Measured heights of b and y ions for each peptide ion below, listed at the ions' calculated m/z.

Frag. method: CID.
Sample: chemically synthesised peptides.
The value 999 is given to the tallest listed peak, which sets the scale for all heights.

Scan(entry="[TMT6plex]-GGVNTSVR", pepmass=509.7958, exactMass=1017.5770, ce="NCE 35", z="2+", ions=[(175.119, 524, "y1"), (274.187, 200, "y2"), (287.192, 75, "b1"), (344.213, 125, "b2"), (361.219, 75, "y3"), (443.282, 275, "b3"), (462.267, 125, "y4"), (557.324, 275, "b4"), (576.310, 125, "y5"), (658.372, 300, "b5"), (675.378, 50, "y6"), (732.400, 125, "y7"), (745.404, 999, "b6"), (844.473, 649, "b7")])

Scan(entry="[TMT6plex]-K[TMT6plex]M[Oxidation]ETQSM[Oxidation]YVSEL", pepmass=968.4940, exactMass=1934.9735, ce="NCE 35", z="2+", ions=[(590.326, 83, "b6++"), (663.844, 250, "b7++"), (745.375, 500, "b8++"), (794.909, 833, "b9++"), (838.425, 583, "b10++"), (863.506, 166, "b3"), (902.947, 999, "b11++"), (1092.612, 166, "b5")])

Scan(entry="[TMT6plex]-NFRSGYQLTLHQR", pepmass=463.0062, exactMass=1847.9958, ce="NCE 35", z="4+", ions=[(175.119, 120, "y1"), (185.112, 10, "y4+++"), (220.622, 210, "y3++"), (277.164, 90, "y4++"), (303.178, 230, "y2"), (324.195, 120, "b3++"), (327.688, 100, "y5++"), (344.213, 30, "b1"), (353.530, 30, "y8+++"), (367.711, 470, "b4++"), (372.537, 30, "y9+++"), (384.230, 70, "y6++"), (396.222, 100, "b5++"), (401.547, 150, "y10+++"), (440.236, 689, "y3"), (448.259, 949, "y7++"), (453.581, 929, "y11+++"), (477.753, 200, "b6++"), (491.282, 60, "b2"), (502.604, 60, "y12+++"), (516.282, 529, "b11+++"), (529.791, 100, "y8++"), (541.783, 999, "b7++"), (553.320, 380, "y4"), (558.301, 70, "y9++"), (558.969, 200, "b12+++"), (598.325, 579, "b8++"), (601.817, 70, "y10++"), (647.383, 30, "b3"), (648.849, 509, "b9++"), (654.368, 250, "y5"), (705.391, 240, "b10++"), (767.452, 50, "y6")])

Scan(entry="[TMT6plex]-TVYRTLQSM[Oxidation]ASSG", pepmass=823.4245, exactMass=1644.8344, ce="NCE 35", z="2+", ions=[(663.358, 500, "b9++"), (698.876, 500, "b10++"), (742.392, 999, "b11++"), (785.908, 500, "b12++"), (1091.641, 250, "b7")])